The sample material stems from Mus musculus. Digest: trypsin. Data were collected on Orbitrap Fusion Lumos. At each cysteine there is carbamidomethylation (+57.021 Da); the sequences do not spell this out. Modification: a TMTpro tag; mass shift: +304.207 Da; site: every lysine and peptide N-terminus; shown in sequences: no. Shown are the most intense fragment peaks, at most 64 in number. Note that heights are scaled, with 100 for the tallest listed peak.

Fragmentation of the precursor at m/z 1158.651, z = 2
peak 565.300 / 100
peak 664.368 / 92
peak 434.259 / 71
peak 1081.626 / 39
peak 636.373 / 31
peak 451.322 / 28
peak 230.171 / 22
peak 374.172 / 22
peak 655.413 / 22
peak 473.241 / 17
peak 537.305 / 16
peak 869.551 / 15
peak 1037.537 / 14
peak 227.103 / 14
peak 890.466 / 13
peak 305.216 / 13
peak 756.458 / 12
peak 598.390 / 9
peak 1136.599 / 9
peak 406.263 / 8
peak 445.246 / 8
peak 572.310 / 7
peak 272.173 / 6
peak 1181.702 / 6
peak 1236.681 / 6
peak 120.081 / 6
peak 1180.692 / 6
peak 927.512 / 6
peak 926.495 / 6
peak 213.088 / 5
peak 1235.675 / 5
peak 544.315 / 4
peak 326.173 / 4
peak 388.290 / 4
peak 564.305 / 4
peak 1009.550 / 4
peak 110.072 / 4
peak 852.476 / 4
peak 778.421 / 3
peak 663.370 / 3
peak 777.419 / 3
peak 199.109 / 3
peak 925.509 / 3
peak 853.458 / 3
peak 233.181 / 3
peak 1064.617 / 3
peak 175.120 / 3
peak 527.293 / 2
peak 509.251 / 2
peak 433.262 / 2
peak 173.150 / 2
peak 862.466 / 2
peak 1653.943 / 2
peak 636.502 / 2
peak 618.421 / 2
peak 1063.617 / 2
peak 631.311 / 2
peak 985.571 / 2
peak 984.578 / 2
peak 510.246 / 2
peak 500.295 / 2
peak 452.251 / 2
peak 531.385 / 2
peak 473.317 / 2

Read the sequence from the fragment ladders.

The precursor appears at m/z 1158.651 with charge 2+; its neutral mass is 2315.287 Da.

With water plus a proton (19.018) as the starting point, the y ladder from the C-terminus reads:
y1 451.322: +432.304 = K(+304.21)
y2 598.390: +147.068 = F
y3 655.413: +57.023 = G
y4 756.458: +101.045 = T
y5 869.551: +113.093 = L/I
y6 984.578: +115.027 = D
y7 1081.626: +97.048 = P
y8 1180.692: +99.066 = V
How far from the last y ion to MH+? 1135.60 = a gap (residues unknown)

Starting from a proton (1.007), the b series reads from the N-terminus:
b1 434.259: +433.252 = E with the terminal +304.21
b2 565.300: +131.041 = M
b3 664.368: +99.068 = V
b5 890.466: +226.098 = maybe E + P; order not shown
b6 1037.537: +147.071 = F
b7 1136.599: +99.062 = V
b8 1235.675: +99.076 = V

So far the sequence reads EMV[226.098]FVVPDLTGFK, with masses in place of the unread parts. Any L could be I.

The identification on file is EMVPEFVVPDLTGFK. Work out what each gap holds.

226.098 = PE (calculated 226.095)
The whole peptide comes to 2315.273 Da, against 2315.287 measured.

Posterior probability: 99%
Explained peaks:
120.081 → imm. F
199.109 → internal PE-28
213.088 → internal PD
227.103 → internal PE
305.216 → cleaved tag
326.173 → internal VPE
374.172 → internal PEF
406.263 → a1
434.259 → b1
451.322 → y1
473.241 → internal VPEF
537.305 → a2
565.300 → b2
572.310 → internal PEFVV
598.390 → y2
631.311 → internal PDLTGF
636.373 → a3
655.413 → y3
664.368 → b3
756.458 → y4
862.466 → a5
869.551 → y5
890.466 → b5
984.578 → y6
1037.537 → b6
1063.617 → y7-18
1064.617 → y7-18 isotope
1081.626 → y7
1136.599 → b7
1180.692 → y8
1181.702 → y8 isotope
1235.675 → b8
1236.681 → b8 isotope